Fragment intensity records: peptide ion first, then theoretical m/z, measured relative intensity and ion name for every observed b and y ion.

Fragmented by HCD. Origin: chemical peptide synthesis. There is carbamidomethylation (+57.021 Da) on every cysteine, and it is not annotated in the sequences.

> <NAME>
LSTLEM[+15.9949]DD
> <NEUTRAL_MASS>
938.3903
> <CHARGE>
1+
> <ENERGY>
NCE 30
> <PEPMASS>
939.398
249.072:41 = y(2)
302.171:30 = b(3)
396.107:100 = y(3)
415.255:6 = b(4)
525.150:33 = y(4)
544.298:24 = b(5)
638.234:12 = y(5)
691.333:7 = b(6)
739.281:10 = y(6)

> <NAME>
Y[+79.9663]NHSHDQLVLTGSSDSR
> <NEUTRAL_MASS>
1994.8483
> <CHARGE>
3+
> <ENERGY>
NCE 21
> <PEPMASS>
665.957
262.151:9 = y(2)
355.159:3 = y(7)(2+)
411.701:7 = y(8)(2+)
464.210:3 = y(4)
481.661:13 = b(7)(2+)
538.203:70 = b(8)(2+)
551.242:9 = y(5)
587.737:100 = b(9)(2+)
608.263:48 = y(6)
644.280:80 = b(10)(2+)
694.803:39 = b(11)(2+)
709.311:62 = y(7)
723.314:11 = b(12)(2+)
766.830:4 = b(13)(2+)
822.395:59 = y(8)
867.860:10 = b(15)(2+)
921.464:12 = y(9)
1075.399:4 = b(8)
1174.468:8 = b(9)

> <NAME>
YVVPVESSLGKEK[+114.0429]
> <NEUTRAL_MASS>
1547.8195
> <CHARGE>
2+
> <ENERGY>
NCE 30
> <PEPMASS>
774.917
261.156:8 = y(1)
263.139:100 = b(2)
362.207:13 = b(3)
390.198:4 = y(2)
459.260:2 = b(4)
518.293:5 = y(3)
575.315:21 = y(4)
594.317:76 = y(10)(2+)
643.851:24 = y(11)(2+)
687.371:1 = b(6)
688.399:10 = y(5)
775.431:30 = y(6)
862.463:22 = y(7)
991.505:30 = y(8)
1090.574:10 = y(9)
1187.627:89 = y(10)
1286.695:6 = y(11)
1288.678:2 = b(12)